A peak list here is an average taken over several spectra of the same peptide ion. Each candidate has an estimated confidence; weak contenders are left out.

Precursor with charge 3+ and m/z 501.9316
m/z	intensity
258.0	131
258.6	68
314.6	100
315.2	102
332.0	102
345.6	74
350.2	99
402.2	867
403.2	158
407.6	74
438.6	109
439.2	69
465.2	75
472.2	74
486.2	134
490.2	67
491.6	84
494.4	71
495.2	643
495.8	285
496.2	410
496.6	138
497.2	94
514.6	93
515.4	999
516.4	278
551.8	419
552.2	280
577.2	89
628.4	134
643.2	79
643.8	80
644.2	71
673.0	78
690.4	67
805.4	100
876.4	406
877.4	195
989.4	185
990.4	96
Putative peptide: AFENDIDALLNLR
Match confidence: firm
Also possible: none in contention
Modified residues: none
Marked peaks:
515.4 → y4
402.2 → y3
495.2 → b9++
551.8 → b10++
876.4 → b8
516.4 → y4 M+1
877.4 → b8 M+1
989.4 → b9
486.2 → b9-H2O++
628.4 → y5
438.6 → b8++
805.4 → b7
350.2 → y6++
990.4 → b9 M+1
577.2 → b5
643.8 → y11++
345.6 → b6++
407.6 → y7++
690.4 → b6

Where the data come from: In terms of species, the sample is from Danio rerio. Ions fragmented via CID. Expect fragment mass errors of up to 0.5 m/z.